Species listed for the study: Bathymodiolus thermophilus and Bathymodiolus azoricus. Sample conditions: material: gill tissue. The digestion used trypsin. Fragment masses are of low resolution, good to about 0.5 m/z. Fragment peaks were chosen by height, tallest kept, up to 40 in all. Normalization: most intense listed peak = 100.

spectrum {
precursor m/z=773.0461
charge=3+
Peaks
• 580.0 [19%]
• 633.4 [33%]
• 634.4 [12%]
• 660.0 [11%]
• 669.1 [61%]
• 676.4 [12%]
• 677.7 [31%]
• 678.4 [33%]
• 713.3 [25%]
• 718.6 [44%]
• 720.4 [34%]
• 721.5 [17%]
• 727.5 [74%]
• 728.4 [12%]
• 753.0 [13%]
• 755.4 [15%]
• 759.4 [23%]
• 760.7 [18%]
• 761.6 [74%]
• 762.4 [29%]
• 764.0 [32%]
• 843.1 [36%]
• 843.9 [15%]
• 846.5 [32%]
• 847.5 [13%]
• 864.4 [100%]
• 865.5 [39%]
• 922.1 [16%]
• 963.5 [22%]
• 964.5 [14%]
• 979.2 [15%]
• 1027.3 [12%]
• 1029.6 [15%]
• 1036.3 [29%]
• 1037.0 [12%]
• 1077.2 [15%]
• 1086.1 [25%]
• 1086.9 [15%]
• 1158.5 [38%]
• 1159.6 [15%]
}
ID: VM(+15.99)IGDTEKEATYVSGSGTNTLK
Probability: 0.99
Formula: C97H161N25O38S
Error: +0.4 ppm
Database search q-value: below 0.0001
Order not fixed by the main ion series: V1-M2, I3-Y12, S14-G15, G17-T18
Peak labels: 633.4 [y6+]; 634.4 [y6+ M+1]; 677.7 [b12++]; 720.4 [y7+]; 721.5 [y7+ M+1]; 727.5 [b13++]; 759.4 [y8-H2O+]; 843.1 [y16++ or b16++]; 864.4 [y9+]; 865.5 [y9+ M+1]; 922.1 [b18++]; 963.5 [y10+]; 964.5 [y10+ M+1]; 979.2 [b19++]; 1029.6 [b20++]; 1036.3 [y20++]; 1077.2 [b21-H2O++]; 1086.1 [b21++]